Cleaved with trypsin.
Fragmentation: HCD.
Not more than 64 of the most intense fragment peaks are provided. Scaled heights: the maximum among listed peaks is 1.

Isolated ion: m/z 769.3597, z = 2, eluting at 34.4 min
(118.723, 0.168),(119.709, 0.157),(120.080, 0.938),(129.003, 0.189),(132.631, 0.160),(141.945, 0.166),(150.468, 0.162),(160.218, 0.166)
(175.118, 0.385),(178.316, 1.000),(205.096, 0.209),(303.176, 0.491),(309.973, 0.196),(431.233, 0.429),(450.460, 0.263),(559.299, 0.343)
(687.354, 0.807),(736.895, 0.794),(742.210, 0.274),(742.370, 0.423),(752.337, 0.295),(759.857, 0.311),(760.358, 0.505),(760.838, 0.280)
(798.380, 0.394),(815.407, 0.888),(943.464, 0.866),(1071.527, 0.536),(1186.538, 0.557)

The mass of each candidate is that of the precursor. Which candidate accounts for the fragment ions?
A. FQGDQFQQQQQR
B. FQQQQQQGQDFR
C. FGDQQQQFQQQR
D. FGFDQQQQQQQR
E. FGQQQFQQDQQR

Option D.

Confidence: 0.99
Identified fragments: 120.080 imm F, 815.407 y6+, 943.464 y7+, 687.354 y5+, 1186.538 y9+, 1071.527 y8+, 760.358 precursor-H2O++, 303.176 y2+, 431.233 y3+, 798.380 y6-NH3+, 175.118 y1+, 760.838 precursor-NH3++, 205.096 b2+